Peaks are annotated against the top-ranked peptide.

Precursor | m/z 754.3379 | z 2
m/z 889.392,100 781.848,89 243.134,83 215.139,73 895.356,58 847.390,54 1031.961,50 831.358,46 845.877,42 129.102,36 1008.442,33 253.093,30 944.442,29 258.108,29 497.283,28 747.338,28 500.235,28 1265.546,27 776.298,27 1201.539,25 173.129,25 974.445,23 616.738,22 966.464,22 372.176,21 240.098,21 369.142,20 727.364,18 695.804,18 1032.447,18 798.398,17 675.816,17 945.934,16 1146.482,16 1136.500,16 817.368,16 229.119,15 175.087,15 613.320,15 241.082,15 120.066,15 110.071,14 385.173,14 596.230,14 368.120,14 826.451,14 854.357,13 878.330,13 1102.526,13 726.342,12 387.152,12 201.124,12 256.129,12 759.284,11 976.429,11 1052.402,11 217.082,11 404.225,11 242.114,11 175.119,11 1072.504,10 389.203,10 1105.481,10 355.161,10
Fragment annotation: y1 at 120.066, a2 at 215.139, y2-H2O at 217.082, b2 at 243.134, internal-EEQ-H2O at 369.142, b3 at 372.176, internal-EEQ at 387.152, b4 at 500.235, b5 at 613.320, y8-CH4SO at 831.358, y8-NH3 at 878.330, y8 at 895.356, y9-CH4SO at 944.442, y9 at 1008.442, y10-CH4SO at 1072.504, b9 at 1102.526, y10 at 1136.500, y11-CH4SO at 1201.539, y11 at 1265.546
Best hit: LEEQLGRM[Oxidation]ENGDT, probability 99%
Theoretical neutral mass: 1506.6620 Da
Intensity explained: 35%
Bonds covered: 6 of 12
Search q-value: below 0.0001
Precursor neutral mass: 1506.661 Da
Order not shown by the fragments: L1-E2, G6-E9, N10-D12

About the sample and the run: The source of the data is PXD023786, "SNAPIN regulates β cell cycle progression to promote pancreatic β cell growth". Sampled organism(s): Mus musculus. Conditions of this sample: strain: Min6; material: pancreatic beta cell line cells; treatment: anti-Flag pull-down; extract: Flag immunoprecipitation eluate. The proteins had been digested by trypsin. Acquisition details: instrument Orbitrap Fusion Lumos, fragmentation HCD.